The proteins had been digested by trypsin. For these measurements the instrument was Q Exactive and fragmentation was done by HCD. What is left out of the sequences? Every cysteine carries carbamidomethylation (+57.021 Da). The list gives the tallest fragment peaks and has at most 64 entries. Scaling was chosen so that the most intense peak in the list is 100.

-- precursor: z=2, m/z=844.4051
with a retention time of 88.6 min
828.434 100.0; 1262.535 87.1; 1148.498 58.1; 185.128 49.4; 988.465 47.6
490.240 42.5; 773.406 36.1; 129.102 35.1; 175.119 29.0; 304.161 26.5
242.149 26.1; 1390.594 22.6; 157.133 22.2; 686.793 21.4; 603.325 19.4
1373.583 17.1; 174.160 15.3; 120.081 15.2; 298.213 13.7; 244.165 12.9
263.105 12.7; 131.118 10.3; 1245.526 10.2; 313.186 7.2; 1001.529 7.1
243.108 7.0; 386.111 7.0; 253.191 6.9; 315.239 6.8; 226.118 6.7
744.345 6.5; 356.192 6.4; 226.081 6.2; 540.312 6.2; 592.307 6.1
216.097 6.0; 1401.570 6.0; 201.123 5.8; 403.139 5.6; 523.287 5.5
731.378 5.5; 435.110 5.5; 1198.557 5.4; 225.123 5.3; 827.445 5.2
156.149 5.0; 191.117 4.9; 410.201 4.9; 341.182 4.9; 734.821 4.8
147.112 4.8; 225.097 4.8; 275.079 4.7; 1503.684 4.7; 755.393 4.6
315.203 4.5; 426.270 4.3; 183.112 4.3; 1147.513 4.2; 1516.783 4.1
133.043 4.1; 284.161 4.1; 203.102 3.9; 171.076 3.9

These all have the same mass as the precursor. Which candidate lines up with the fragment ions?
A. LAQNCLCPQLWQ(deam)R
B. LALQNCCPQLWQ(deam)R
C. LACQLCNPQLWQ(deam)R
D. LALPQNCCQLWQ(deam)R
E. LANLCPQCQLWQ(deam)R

Final answer: B, LALQNCCPQLWQ(deam)R.

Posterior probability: 0.99
Assignments: imm(C(cam)) (133.04), a2+ (157.13), y1+ (175.12), b2+ (185.13), internal-PQ (226.12), internal-LQ (242.15), internal-QN (243.11), internal-NC (275.08), b3+ (298.21), y2+ (304.16), internal-ALQ (313.19), internal-LQN (356.19), internal-QNC (403.14), b4+ (426.27), internal-NCC (435.11), y3+ (490.24), b5-NH3+ (523.29), b5+ (540.31), y4+ (603.33), y5+ (731.38), y6+ (828.43), y7+ (988.47), y8+ (1148.50), b10+ (1198.56), y9-NH3+ (1245.53), y9+ (1262.54), y10-NH3+ (1373.58), y10+ (1390.59), y11+ (1503.68)